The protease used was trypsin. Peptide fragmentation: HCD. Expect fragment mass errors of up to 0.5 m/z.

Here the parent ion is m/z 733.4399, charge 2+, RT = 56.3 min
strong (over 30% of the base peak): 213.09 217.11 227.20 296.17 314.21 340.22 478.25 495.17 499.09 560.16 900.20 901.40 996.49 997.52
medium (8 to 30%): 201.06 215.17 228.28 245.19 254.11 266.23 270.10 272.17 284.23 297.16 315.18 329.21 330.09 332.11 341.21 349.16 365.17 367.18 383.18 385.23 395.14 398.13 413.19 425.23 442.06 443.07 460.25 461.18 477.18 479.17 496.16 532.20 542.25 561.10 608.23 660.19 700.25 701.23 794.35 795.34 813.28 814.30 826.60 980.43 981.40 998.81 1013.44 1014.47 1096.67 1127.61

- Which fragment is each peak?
  y4 = 560.16, y7 +PVG = 813.28, y8 +S = 900.20, y9 +L = 1013.44, b2 +LL = 227.20, b3 +I = 340.22, y4-H2O = 542.25, a4 = 425.23, y4 13C = 561.10

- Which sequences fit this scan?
  LLIILSPVGSYYK
Match confidence: 0.99
Runners-up: none

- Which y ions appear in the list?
  y4, y7, y8 and y9.

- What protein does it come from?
  Branched-chain-amino-acid aminotransferase 2 (ilvK, P39576), residues 159 to 171.